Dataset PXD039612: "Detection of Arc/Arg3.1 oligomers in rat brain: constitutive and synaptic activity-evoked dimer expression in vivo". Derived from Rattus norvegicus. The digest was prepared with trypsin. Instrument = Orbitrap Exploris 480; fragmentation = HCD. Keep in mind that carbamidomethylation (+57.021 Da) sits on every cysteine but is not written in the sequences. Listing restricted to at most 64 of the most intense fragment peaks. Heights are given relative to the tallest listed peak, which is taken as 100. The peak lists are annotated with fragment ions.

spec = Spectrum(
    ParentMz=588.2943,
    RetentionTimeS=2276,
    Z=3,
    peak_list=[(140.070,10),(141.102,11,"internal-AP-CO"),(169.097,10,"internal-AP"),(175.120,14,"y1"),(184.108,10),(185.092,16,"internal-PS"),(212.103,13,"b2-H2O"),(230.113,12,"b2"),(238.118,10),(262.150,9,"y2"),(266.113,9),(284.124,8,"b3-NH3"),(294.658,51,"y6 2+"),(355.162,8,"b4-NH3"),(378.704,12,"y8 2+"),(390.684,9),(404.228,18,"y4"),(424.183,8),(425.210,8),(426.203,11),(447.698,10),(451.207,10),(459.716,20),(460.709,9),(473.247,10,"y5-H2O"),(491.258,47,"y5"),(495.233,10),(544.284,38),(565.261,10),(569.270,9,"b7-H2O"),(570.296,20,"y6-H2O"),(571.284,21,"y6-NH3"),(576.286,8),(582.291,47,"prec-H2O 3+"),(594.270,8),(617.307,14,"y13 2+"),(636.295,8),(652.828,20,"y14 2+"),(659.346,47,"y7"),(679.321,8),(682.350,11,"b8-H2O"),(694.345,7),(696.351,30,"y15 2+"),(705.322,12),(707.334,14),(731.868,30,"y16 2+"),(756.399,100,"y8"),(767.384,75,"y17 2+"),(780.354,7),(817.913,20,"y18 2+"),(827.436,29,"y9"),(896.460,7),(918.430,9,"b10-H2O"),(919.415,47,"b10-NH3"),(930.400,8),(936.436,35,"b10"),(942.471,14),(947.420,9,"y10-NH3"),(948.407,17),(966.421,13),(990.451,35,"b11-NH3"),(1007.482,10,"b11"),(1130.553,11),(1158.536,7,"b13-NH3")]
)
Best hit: QTAASAGLVDAPAPSAASR plus a sodium ion in place of a proton (+21.982 Da), site not determined
Certainty: fairly high
Also possible: none
Observed mass: 1761.861 Da